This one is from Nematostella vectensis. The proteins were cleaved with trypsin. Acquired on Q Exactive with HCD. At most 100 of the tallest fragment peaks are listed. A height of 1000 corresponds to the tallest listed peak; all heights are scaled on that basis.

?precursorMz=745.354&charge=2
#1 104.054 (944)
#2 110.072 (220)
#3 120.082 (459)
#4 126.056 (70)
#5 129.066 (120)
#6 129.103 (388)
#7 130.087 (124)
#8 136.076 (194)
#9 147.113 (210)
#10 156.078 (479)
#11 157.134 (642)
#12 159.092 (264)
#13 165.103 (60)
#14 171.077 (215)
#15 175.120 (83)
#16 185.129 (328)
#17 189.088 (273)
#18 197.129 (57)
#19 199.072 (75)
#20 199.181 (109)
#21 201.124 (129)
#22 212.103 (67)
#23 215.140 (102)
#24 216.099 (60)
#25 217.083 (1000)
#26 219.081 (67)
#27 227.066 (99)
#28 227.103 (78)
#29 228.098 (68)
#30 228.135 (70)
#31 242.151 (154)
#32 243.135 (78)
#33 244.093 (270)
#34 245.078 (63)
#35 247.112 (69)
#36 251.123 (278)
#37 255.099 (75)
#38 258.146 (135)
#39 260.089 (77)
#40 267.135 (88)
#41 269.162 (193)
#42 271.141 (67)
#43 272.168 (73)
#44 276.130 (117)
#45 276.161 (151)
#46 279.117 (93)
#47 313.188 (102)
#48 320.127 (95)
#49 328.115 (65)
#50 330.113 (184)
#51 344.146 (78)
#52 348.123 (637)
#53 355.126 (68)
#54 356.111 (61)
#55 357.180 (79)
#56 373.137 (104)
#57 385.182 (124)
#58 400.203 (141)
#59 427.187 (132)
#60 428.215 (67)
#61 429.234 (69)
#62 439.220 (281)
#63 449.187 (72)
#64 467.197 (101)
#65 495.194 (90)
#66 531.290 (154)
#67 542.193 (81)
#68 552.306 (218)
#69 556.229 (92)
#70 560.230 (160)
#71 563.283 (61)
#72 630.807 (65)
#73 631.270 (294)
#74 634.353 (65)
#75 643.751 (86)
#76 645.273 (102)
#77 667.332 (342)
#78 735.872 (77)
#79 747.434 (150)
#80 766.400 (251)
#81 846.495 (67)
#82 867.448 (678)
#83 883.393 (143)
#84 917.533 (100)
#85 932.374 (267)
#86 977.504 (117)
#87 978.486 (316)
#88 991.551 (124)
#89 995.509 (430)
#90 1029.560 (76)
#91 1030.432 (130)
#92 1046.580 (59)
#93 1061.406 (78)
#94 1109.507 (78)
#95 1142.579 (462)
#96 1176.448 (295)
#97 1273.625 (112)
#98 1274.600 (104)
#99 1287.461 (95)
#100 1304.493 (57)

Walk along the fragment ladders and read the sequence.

Since the precursor at m/z 745.354 has charge 2+, its neutral mass is 1488.693 Da.

In the y series, reading runs from the C-terminus and begins at water plus a proton (19.018):
y1 147.113: +128.095 = K
y3 439.220: +292.107 = possibly E + Y
y4 552.306: +113.086 = L/I
y5 667.332: +115.026 = D
y6 766.400: +99.068 = V
y7 867.448: +101.048 = T
y8 995.509: +128.061 = Q
y9 1142.579: +147.070 = F
y10 1273.625: +131.046 = M
Subtract the last y ion from the whole peptide (MH+): 216.08 = possibly D + T, or E + S

b series, read from the N-terminus, starting from a proton (1.007):
b2 217.083: +216.076 = possibly D + T, or E + S
b3 348.123: +131.040 = M
b4 495.194: +147.071 = F

From these steps alone: [216.076 Da]MFQTVDL[292.107 Da]K. Leu and Ile weigh the same, so both are written L.

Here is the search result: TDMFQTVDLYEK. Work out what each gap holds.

216.076: TD, 216.075 by calculation
292.107: YE, 292.106 by calculation
The whole peptide comes to 1488.681 Da, against 1488.693 measured.

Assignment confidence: 0.99
Identified fragments:
  104.054 Imm-M
  120.082 Imm-F
  129.103 y1-H2O
  130.087 y1-NH3
  136.076 Imm-Y
  147.113 y1
  189.088 a2
  199.072 b2-H2O
  201.124 internal-TV
  217.083 b2
  251.123 internal-MF-CO
  258.146 y2-H2O
  279.117 internal-MF
  320.127 a3
  330.113 b3-H2O
  348.123 b3
  429.234 internal-TVDL
  439.220 y3
  467.197 a4
  495.194 b4
  552.306 y4
  563.283 y9-NH3(2+)
  667.332 y5
  766.400 y6
  867.448 y7
  977.504 y8-H2O
  978.486 y8-NH3
  995.509 y8
  1142.579 y9
  1273.625 y10